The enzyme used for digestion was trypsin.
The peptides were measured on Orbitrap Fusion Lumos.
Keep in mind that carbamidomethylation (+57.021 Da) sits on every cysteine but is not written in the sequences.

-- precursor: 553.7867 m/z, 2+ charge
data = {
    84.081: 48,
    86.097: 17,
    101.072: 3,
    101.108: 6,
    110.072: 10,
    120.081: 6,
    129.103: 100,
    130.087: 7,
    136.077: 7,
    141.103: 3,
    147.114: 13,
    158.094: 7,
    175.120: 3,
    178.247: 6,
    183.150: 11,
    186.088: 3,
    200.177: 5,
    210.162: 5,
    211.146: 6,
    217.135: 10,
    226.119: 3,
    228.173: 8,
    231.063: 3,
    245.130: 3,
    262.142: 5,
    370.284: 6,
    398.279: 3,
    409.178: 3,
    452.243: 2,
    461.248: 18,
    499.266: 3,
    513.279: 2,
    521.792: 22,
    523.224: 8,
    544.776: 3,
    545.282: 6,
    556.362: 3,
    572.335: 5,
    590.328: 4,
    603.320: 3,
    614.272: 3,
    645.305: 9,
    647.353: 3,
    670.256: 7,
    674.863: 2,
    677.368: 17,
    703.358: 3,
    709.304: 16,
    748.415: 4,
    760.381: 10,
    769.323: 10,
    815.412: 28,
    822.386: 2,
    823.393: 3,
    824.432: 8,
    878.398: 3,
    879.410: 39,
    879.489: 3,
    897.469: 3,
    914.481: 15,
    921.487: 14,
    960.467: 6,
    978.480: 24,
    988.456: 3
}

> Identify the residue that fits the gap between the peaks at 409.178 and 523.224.
The observed gap, 114.046, agrees with the residue mass of asparagine (N), 114.043.

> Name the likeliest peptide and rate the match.
KVGIWNM(ox)DK
Chance of being right: 99%

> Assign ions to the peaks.
* 84.08 = imm(K-NH3)
* 86.10 = imm(L/I)
* 101.11 = a1
* 129.10 = y1-H2O
* 130.09 = y1-NH3
* 147.11 = y1
* 200.18 = a2
* 210.16 = b2-H2O
* 211.15 = b2-NH3
* 228.17 = b2
* 262.14 = y2
* 370.28 = a4
* 398.28 = b4
* 409.18 = y3
* 521.79 = precursor-CH4SO++
* 523.22 = y4
* 545.28 = precursor-NH3++
* 645.31 = y5-CH4SO
* 709.30 = y5
* 815.41 = y7-CH4SO
* 822.39 = y6
* 879.41 = y7
* 914.48 = y8-CH4SO
* 960.47 = b8
* 978.48 = y8